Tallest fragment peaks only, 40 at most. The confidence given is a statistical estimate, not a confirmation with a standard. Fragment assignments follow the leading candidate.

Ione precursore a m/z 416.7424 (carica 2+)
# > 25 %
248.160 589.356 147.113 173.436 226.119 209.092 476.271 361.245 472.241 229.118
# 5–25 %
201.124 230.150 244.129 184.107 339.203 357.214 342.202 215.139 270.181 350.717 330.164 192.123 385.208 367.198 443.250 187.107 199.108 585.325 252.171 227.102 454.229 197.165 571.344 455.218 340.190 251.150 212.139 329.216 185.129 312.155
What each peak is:
ion	m/z
y1 +K	147.113
y2 +T	248.160
y3 +I	361.245
y4 +D	476.271
y5 +L	589.356
b2 +DK	244.129
b3 +L	357.214
b4 +D	472.241
b5 +I	585.325
y2-H2O	230.150
y5-H2O	571.344
y6-NH3++	350.717
b2-H2O	226.119
b2-NH3	227.102
b3-H2O	339.203
b3-NH3	340.190
b4-H2O	454.229
b4-NH3	455.218
a3	329.216
internal-LD-CO	201.124
internal-IT	215.139
internal-LD	229.118
internal-DIT-H2O	312.155
internal-DIT	330.164
internal-LDI	342.202
internal-LDIT	443.250
Hits:
- DKLDITK, probability 0.95
Molecular formula: C36H65N9O13 | Monoisotopic mass: 831.4702 Da | Matched intensity: 76% | Backbone bonds with an ion: 5 of 6 | From protein: Lon protease (lon, Q180E4) | Residues: 315-321 | Precursor neutral mass: 831.470 Da | Stretches of unproven order: D1-K2

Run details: Derived from Clostridioides difficile 630. Recorded for this sample: strain: 630; material: cell lysate; extract: RNA-bait pull-down eluate (streptavidin beads). Enzyme: trypsin. Acquisition: HCD on Orbitrap Fusion.